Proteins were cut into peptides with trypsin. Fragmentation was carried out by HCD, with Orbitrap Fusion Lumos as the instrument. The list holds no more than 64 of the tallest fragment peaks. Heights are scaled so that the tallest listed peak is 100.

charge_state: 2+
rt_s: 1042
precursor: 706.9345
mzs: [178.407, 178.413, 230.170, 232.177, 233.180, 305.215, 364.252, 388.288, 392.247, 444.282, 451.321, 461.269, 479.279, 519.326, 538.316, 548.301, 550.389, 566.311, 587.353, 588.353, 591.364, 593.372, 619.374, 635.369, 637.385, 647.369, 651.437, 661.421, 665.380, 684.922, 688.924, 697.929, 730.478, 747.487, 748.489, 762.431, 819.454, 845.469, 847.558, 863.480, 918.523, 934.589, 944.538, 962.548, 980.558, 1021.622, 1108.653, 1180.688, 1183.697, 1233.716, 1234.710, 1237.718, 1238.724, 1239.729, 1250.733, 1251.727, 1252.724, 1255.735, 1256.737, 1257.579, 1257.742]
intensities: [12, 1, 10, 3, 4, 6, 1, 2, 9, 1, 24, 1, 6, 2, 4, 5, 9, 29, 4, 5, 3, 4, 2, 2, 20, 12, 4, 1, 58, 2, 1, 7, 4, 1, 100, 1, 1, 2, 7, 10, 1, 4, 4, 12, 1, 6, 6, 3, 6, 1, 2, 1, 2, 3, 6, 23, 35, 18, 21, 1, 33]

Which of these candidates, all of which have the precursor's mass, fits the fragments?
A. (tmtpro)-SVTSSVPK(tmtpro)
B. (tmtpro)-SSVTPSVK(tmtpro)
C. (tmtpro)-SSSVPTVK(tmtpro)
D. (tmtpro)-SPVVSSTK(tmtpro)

It's C: (tmtpro)-SSSVPTVK(tmtpro). How many b and y ions match? 4 for A, 8 for B, 14 for C and 4 for D.

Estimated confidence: confident
Peak annotations: 748.489 is y4 | 665.380 is b4 | 566.311 is b3 | 451.321 is y1 | 637.385 is a4 | 647.369 is b4-H2O | 962.548 is b7 | 863.480 is b6 | 550.389 is y2 | 392.247 is b1 | 847.558 is y5 | 697.929 is prec-H2O++ | 305.215 is tag ion | 1021.622 is y7 | 479.279 is b2 | 548.301 is b3-H2O | 651.437 is y3 | 538.316 is a3 | 944.538 is b7-H2O | 730.478 is y4-H2O | 934.589 is y6 | 845.469 is b6-H2O | 364.252 is a1 | 762.431 is b5 | 461.269 is b2-H2O